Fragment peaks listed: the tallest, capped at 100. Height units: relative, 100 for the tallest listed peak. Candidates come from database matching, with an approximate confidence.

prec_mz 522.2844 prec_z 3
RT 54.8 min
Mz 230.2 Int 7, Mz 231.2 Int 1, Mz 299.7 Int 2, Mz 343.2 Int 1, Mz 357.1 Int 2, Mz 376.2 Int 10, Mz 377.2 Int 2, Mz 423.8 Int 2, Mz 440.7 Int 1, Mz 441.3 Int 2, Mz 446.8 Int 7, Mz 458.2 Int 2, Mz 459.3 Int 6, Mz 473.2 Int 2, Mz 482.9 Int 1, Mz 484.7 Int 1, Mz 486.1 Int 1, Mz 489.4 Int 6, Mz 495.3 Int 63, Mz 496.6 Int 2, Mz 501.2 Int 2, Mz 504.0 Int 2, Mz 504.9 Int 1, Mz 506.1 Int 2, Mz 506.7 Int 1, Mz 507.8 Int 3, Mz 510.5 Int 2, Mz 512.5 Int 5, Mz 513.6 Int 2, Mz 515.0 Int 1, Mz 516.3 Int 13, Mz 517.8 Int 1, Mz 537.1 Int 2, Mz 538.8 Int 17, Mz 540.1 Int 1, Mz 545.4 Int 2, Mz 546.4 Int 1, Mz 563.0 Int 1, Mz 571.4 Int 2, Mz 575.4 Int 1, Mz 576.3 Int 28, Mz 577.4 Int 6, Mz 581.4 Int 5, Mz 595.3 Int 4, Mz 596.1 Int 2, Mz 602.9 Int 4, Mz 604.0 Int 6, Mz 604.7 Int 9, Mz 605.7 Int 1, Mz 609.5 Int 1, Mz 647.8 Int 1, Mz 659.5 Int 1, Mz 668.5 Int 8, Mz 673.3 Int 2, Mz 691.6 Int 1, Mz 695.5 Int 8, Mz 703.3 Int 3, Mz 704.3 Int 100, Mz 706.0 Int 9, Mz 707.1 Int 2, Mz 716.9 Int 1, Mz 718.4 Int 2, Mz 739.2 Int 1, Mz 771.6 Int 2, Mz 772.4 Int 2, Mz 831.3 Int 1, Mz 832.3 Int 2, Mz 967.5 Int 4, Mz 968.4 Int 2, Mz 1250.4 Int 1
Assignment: not identified
Precursor neutral mass: 1563.831 Da

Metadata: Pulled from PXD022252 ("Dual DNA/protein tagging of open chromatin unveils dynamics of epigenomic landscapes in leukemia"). Material from Homo sapiens was analysed. Sample conditions: material: nuclear lysate; extract: streptavidin enrichment of biotin-tagged chromatin proteins. Proteolysis: trypsin. Precursors were fragmented using CID; instrument: LTQ Orbitrap. Low-resolution MS/MS; allow 0.5 m/z on fragment masses.